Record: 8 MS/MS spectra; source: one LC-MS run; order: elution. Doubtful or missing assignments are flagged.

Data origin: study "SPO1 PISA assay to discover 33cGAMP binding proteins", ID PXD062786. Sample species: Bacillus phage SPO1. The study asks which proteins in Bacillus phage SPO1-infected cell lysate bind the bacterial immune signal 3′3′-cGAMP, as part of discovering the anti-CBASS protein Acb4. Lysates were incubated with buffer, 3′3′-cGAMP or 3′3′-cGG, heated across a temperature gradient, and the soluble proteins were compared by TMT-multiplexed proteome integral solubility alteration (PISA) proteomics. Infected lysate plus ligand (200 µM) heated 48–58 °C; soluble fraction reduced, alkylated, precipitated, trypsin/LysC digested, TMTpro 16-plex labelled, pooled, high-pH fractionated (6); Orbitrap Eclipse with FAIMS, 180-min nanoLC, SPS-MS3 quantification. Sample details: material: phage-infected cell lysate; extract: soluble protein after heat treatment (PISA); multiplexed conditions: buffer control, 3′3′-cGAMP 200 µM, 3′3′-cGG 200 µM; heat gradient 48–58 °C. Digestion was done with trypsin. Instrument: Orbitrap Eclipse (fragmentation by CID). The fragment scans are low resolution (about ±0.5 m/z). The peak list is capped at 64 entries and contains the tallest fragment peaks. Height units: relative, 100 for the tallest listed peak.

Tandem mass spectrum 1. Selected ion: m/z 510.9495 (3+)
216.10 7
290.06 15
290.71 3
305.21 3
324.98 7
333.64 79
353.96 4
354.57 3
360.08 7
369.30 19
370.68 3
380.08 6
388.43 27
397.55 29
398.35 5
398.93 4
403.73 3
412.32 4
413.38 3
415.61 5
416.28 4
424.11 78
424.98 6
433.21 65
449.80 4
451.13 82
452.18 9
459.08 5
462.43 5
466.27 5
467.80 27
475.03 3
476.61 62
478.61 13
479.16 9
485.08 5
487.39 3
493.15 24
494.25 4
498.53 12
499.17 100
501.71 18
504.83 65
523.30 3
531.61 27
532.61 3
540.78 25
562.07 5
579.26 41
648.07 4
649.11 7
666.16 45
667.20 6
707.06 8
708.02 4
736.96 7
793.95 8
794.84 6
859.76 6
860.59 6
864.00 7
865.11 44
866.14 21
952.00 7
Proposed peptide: [TMTpro]-SSNNSASQK[TMTpro] (99%)
Ions assigned:
ion	m/z
y1	451.13
y3^2	333.64
b6-H2O^2	424.11
prec-H2O^3	504.83
b6^2	433.21
b7^2	476.61
y3	666.16
b6	865.11
y2	579.26
b5^2	397.55
b8-H2O^2	531.61
b7-H2O^2	467.80
b5-H2O^2	388.43
b8^2	540.78
b6 M+1	866.14
y4^2	369.30
y2^2	290.06
y1 M+1	452.18
b2	479.16
b4	707.06
y3 M+1	667.20
b4 M+1	708.02

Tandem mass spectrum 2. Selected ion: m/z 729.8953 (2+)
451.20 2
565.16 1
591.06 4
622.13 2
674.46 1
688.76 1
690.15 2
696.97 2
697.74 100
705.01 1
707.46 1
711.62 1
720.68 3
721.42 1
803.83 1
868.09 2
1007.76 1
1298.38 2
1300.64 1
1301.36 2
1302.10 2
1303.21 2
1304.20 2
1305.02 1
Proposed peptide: [TMTpro]-GNDVM[Oxidation]GNK[TMTpro] (80%)
Ions assigned:
ion	m/z
b3	591.06
prec-H2O^2	720.68
b4	690.15

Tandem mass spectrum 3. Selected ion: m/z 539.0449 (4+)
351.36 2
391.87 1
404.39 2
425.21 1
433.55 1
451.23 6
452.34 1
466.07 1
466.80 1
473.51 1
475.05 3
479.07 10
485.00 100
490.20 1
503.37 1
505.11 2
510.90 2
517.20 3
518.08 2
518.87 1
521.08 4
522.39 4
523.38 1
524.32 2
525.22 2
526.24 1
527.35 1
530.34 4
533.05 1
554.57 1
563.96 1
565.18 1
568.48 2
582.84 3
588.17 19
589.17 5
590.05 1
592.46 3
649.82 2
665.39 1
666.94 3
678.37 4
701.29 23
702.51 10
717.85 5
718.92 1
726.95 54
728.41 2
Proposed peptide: [TMTpro]-VLAIPGNHDDHN[Deamidated]NK[TMTpro] (45%); [TMTpro]-VLAIPGN[Deamidated]HDDHNNK[TMTpro] (35%); [TMTpro]-VLAIPGNHDDHNN[Deamidated]K[TMTpro] (15%)
Localization is not certain.
Ions assigned (top candidate):
ion	m/z
y10^3 or b7^2	485.00
y10^2	726.95
b4	701.29
b3	588.17
y1	451.23
b3 M+1	589.17
y9^2	678.37
b2	517.20
y8^2	649.82
y1 M+1	452.34

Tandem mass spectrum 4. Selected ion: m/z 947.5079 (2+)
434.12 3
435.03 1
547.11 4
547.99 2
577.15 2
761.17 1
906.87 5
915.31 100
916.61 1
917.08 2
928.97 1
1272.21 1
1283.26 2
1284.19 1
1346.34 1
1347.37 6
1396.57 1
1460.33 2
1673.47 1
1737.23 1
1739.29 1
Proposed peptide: [TMTpro]-ELPISENLASVNM[Oxidation]R isolated at M+1 (50%)
Ions assigned:
ion	m/z
b2	547.11
b1	434.12
b2 M+1	547.99
b1 M+1	435.03

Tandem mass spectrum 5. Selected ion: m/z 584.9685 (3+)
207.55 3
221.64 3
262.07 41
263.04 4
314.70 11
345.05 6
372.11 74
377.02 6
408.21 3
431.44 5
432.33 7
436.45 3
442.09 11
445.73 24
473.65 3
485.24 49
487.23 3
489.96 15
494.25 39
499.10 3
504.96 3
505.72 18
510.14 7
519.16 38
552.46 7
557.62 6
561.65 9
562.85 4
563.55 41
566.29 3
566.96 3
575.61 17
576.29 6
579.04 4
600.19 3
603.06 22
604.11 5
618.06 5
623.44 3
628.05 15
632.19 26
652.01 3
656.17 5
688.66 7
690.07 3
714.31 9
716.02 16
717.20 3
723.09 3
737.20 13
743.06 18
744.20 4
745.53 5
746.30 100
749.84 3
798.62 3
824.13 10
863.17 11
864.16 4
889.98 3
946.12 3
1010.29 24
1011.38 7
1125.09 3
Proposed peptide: [TMTpro]-HGEN[Deamidated]FM[Oxidation]ILLDSR (99%)
Ions assigned:
ion	m/z
b10^2	746.30
b4^2	372.11
y9^2	563.55
y2	262.07
b6^2	519.16
b8^2	632.19
y8	1010.29
b5^2	445.73
y5	603.06
b4	743.06
y8^2	505.72
b7^2	575.61
b3	628.05
y4	489.96
b10-H2O^2	737.20
b1	442.09
b3^2	314.70
y7	863.17
b9^2	688.66
y8 M+1	1011.38
y3	377.02
y11^2	656.17
y5 M+1	604.11
y7 M+1	864.16
b4 M+1	744.20
b2	499.10

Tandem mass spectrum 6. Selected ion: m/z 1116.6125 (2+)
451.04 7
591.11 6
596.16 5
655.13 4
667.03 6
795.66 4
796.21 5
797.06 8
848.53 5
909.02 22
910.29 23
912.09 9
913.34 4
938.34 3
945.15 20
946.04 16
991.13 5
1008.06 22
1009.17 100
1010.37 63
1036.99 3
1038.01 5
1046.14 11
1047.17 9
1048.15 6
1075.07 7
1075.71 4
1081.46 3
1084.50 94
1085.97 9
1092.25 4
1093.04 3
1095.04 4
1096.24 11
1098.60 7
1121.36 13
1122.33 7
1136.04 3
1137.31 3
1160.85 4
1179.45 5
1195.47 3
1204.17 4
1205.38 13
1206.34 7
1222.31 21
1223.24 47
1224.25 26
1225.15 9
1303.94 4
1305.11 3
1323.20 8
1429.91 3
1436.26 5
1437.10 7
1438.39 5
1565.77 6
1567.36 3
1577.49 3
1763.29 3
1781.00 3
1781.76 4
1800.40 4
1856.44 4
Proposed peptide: [TMTpro]-AYGAELVLTPGAEGM[Oxidation]K[TMTpro] isolated at M+1 (99%)
Ions assigned:
ion	m/z
y7	1009.17
y9	1223.24
y9 M+1	1224.25
b6	909.02
b9	1222.31
y9-H2O or b9-NH3	1205.38
b8	1121.36
y6	912.09
y1	451.04
b8 M+1	1122.33
b4	667.03
b3	596.16
b5	796.21
y8-H2O	1092.25
y3	655.13

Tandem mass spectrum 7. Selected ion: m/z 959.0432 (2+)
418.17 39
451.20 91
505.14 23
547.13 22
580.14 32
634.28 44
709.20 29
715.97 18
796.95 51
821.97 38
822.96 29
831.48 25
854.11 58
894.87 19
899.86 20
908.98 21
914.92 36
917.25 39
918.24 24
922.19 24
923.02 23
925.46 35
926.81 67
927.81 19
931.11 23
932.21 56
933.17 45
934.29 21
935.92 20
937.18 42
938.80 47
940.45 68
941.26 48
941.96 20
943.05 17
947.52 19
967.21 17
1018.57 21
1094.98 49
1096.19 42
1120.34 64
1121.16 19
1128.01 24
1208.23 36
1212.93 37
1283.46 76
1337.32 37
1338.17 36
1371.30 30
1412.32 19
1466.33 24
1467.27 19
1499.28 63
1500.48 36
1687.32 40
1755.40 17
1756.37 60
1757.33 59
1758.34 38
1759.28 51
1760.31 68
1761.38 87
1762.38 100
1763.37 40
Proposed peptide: [TMTpro]-LSEYGLQLQ[Deamidated]EK[TMTpro] (85%); [TMTpro]-LSEYGLQ[Deamidated]LQEK[TMTpro] (10%)
Localization is not certain.
Ions assigned (top candidate):
ion	m/z
y1	451.20
y8	1283.46
y7	1120.34
b5	854.11
b4	796.95
b3	634.28
b1	418.17
b9	1337.32
b9 M+1	1338.17
y2	580.14
y3	709.20
b10	1466.33
b2	505.14
b10 M+1	1467.27
y9	1412.32
y7 M+1	1121.16
b6	967.21

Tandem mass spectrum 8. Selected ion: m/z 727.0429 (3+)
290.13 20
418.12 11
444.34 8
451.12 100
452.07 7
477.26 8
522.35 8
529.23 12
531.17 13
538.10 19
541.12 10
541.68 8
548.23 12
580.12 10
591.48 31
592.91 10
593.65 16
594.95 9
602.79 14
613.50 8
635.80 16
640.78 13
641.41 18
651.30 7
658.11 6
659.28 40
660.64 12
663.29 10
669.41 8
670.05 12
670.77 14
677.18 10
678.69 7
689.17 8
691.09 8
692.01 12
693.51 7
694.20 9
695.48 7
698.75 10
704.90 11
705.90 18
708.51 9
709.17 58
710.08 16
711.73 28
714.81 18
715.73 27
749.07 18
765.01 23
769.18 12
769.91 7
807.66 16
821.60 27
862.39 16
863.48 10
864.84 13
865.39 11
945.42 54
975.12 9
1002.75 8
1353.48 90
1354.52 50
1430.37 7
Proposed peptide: [TMTpro]-LPDQESTELIW[Dioxidation]QIDR (40%)
Ions assigned:
ion	m/z
b13^2	945.42
b9^2	659.28
y11^2	711.73
b10^2	715.73
y2	290.13
b7^2	538.10
y5	749.07
y6	862.39
b8^2	602.79
y4	531.17
b7-H2O^2	529.23
b1	418.12
y6 M+1	863.48